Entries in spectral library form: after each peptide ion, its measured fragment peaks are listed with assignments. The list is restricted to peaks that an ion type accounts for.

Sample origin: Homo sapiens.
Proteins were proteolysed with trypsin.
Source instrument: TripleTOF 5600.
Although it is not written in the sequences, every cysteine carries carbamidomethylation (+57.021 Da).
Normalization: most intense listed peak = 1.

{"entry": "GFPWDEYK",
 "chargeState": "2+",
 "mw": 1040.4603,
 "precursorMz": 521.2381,
 "x": [419.195,837.369,120.080,740.340,136.075,528.213,177.100,554.255,399.172,310.184,691.279,284.140,431.162,439.227,819.375,147.114,205.100,159.096,187.089],
 "intensity": [1.00,0.76,0.39,0.37,0.35,0.30,0.29,0.26,0.24,0.20,0.20,0.16,0.11,0.11,0.09,0.09,0.09,0.08,0.08],
 "ann": ["y(6)^2+","y(6)","imm F","y(5)","imm Y","internal-PWDE","a(2)","y(4)","internal-PWD","y(2)","internal-PWDEY","b(3)-H2O","internal-WDE","y(3)","y(6)-H2O","y(1)","b(2)","imm W","b(2)-H2O"]}
Confidence: 99%

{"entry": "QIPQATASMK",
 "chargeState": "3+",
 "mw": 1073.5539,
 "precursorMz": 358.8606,
 "x": [86.095,147.114,436.219,537.282,467.262,608.315,130.087,278.155,242.153,365.187,84.044],
 "intensity": [1.00,0.56,0.46,0.46,0.45,0.37,0.30,0.30,0.27,0.26,0.25],
 "ann": ["imm L/I","y(1)","y(4)","y(5)","b(4)","y(6)","y(1)-NH3","y(2)","b(2)","y(3)","imm Q-NH3"]}
Confidence: 98%